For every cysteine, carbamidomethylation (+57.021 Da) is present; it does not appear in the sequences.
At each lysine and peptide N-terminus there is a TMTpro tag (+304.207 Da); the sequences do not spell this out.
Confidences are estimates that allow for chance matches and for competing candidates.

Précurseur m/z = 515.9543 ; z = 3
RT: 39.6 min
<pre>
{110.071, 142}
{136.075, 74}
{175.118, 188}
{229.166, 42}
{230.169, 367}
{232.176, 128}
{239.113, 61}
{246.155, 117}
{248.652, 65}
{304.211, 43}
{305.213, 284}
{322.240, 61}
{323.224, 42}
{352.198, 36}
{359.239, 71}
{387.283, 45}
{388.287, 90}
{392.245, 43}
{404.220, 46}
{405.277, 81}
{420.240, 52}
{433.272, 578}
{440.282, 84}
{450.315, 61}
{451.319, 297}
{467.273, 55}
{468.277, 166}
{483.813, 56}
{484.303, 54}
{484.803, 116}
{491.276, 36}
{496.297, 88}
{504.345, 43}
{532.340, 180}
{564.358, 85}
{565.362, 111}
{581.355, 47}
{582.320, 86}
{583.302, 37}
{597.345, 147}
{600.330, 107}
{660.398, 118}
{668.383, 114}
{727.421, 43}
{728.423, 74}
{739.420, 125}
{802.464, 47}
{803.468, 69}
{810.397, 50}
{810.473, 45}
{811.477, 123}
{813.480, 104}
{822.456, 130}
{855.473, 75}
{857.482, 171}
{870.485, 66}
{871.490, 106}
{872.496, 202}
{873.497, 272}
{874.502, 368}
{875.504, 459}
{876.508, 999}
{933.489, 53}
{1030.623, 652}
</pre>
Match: QVQM(ox)AATHIAR (99%)
Modified residues: oxidation on M4
Calculated mass: 1544.8418 Da
Precursor mass error: -0.5 ppm
Share of listed intensity explained: 28%
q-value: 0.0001
From protein: Transcription initiation factor IIB (Gtf2b, P62915)
Protein positions: 227-237
Species: Mus musculus
Neutral mass: 1544.841 Da
Fragment matches: 433.27 b1 | 305.21 cleaved tag | 175.12 y1 | 532.34 b2 | 597.35 y5 | 110.07 immonium H | 822.46 y8-CH4SO | 739.42 y7 | 660.40 b3 | 246.16 y2 | 668.38 y6 | 496.30 y4 | 405.28 a1 | 359.24 y3 | 248.65 y4²⁺ | 504.35 a2 | 352.20 int(THI)

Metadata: This sample is of Mus musculus origin. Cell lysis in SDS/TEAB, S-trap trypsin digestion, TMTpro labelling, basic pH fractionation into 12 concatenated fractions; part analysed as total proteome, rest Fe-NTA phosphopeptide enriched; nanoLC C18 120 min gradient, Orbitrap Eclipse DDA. Experimental condition: material: chondrocytes; extract: total protein (unenriched); fraction: 11. enzyme=trypsin.